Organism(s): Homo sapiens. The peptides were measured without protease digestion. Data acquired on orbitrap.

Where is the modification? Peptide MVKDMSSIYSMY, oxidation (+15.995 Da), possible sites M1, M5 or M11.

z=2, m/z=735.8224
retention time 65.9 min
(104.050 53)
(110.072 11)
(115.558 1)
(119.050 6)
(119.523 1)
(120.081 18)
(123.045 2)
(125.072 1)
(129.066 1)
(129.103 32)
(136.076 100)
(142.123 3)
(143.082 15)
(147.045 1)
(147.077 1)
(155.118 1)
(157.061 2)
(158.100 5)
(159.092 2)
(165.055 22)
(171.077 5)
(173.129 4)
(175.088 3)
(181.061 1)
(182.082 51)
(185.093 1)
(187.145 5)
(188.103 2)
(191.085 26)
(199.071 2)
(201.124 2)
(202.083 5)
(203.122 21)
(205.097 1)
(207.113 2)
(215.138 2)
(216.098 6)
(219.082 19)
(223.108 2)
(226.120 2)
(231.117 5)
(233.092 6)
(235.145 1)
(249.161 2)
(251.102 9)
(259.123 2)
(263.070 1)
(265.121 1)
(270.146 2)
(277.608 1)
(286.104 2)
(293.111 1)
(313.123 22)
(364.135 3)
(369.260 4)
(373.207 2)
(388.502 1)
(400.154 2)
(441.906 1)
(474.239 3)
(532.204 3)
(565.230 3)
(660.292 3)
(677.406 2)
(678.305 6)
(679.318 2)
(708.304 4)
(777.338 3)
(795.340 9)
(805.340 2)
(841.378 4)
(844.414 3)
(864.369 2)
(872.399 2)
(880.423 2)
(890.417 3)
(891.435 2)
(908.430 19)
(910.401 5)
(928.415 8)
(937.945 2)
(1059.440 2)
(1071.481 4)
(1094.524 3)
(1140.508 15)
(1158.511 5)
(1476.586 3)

The assignment to M5 agrees with b2 at 231.117 and b4 at 474.239, while the assignment to M1 does not. The evidence from y2 at 313.123, b7 at 795.340 and b8 at 908.430 fits M5 and not M11. The modified residue is M5: MVKDM(ox)SSIYSMY.

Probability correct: 0.99
Peaks accounted for: y1 182.08, y2 313.12, y3 400.15, b2 231.12, b4 474.24, b6 708.30, b7 795.34, b8 908.43, b9 1071.48, b10 1158.51, b8-18 890.42, b10-64 1094.52, b10-18 1140.51, a2 203.12, a8 880.42, int(SI-28) 173.13, int(SM-28) 191.09, int(SI) 201.12, int(SM) 219.08, int(YS-28) 223.11, int(YS-18) 233.09, int(YS) 251.10, int(DM(ox)) 263.07, imm. Y 136.08